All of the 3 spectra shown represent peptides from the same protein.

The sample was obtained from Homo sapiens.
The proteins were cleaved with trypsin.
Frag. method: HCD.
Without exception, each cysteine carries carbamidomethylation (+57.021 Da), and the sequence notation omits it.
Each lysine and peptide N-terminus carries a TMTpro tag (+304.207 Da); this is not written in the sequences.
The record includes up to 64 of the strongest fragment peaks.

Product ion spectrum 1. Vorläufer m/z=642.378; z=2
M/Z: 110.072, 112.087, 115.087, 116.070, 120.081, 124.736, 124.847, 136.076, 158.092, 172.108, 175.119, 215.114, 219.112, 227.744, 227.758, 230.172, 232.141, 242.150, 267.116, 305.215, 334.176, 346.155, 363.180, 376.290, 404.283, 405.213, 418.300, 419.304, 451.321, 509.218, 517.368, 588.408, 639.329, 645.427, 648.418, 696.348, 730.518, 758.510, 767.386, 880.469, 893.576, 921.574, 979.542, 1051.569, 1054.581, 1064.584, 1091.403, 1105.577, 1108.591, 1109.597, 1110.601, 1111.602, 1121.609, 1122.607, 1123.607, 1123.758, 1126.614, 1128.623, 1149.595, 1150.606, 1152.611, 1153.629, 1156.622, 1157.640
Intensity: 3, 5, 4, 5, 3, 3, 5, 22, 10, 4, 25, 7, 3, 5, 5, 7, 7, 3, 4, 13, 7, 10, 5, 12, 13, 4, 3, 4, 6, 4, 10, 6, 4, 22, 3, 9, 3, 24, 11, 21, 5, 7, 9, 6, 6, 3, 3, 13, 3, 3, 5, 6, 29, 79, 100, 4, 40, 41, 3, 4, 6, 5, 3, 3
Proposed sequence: VLAGLYMGR 99%
Identified fragments: 112.087 is imm(R-NH3) | 136.076 is imm(Y) | 158.092 is y1-NH3 | 175.119 is y1 | 215.114 is y2-NH3 | 232.141 is y2 | 242.150 is internal LAG | 305.215 is tag ion | 334.176 is internal GLY | 346.155 is y3-NH3 | 363.180 is y3 | 376.290 is a1 | 404.283 is b1 | 405.213 is internal AGLY | 509.218 is y4-NH3 | 517.368 is b2 | 588.408 is b3 | 639.329 is y5 | 645.427 is b4 | 696.348 is y6 | 730.518 is a5 | 758.510 is b5 | 767.386 is y7 | 880.469 is y8 | 893.576 is a6 | 921.574 is b6

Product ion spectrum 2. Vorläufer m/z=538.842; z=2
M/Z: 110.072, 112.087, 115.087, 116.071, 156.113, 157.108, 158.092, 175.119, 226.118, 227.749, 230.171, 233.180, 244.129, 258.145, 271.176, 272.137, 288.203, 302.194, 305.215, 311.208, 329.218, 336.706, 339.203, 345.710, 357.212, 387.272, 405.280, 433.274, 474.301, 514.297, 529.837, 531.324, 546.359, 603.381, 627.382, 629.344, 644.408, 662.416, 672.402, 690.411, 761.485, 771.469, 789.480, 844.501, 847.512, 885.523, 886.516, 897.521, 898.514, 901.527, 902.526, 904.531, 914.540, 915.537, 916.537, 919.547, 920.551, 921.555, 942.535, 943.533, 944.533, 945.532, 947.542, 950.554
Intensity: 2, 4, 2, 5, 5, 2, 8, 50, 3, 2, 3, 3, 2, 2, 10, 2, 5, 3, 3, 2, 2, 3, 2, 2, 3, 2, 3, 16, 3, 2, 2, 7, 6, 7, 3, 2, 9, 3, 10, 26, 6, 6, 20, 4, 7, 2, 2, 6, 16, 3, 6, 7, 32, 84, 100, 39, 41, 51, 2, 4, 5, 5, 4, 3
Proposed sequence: QIGSVIR 99%
Identified fragments: 112.087 is imm(R-NH3) | 157.108 is y1-H2O | 158.092 is y1-NH3 | 175.119 is y1 | 226.118 is internal GSV-H2O | 244.129 is internal GSV | 258.145 is internal IGS | 271.176 is y2-NH3 | 288.203 is y2 | 305.215 is tag ion | 357.212 is internal IGSV | 387.272 is y3 | 405.280 is a1 | 433.274 is b1 | 474.301 is y4 | 514.297 is y5-NH3 | 529.837 is parent-H2O^2 | 531.324 is y5 | 546.359 is b2 | 603.381 is b3 | 627.382 is y6-NH3 | 644.408 is y6 | 662.416 is a4 | 672.402 is b4-H2O | 690.411 is b4 | 761.485 is a5 | 771.469 is b5-H2O | 789.480 is b5 | 885.523 is b6-NH3

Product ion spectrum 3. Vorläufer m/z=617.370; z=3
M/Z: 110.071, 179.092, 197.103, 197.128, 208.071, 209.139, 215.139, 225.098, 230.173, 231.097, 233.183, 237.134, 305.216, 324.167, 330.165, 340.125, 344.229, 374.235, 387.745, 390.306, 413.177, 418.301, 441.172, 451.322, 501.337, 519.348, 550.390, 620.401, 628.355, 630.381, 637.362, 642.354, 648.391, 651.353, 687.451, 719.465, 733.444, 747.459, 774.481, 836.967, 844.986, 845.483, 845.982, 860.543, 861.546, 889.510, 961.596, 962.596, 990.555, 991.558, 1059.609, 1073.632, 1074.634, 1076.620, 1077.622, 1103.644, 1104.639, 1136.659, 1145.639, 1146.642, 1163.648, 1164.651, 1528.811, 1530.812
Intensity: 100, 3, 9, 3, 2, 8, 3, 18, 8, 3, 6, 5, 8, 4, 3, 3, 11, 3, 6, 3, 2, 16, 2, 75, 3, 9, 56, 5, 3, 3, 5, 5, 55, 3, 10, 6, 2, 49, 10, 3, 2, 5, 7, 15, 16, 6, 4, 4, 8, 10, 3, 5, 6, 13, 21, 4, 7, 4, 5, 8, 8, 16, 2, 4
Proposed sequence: LTEVLTDSHVK 99%
Identified fragments: 110.071 is imm(H) | 197.103 is internal SH-CO | 197.128 is internal LT-H2O | 209.139 is internal HV-CO | 215.139 is internal LT | 225.098 is internal SH | 231.097 is internal TE | 237.134 is internal HV | 305.216 is tag ion | 324.167 is internal SHV | 330.165 is internal TEV | 340.125 is internal DSH | 344.229 is y3^2 | 387.745 is y4^2 | 390.306 is a1 | 418.301 is b1 | 441.172 is internal TDSH | 451.322 is y1 | 501.337 is b2-H2O | 519.348 is b2 | 550.390 is y2 | 620.401 is a3 | 630.381 is b3-H2O | 648.391 is b3 | 687.451 is y3 | 719.465 is a4 | 747.459 is b4 | 774.481 is y4 | 860.543 is b5 | 861.546 is b5 iso1 | 889.510 is y5 | 961.596 is b6 | 962.596 is b6 iso1 | 990.555 is y6 | 1076.620 is b7 | 1103.644 is y7 | 1145.639 is b8-H2O | 1163.648 is b8

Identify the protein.
Stalled ribosome sensor GCN1 (GCN1, Q92616).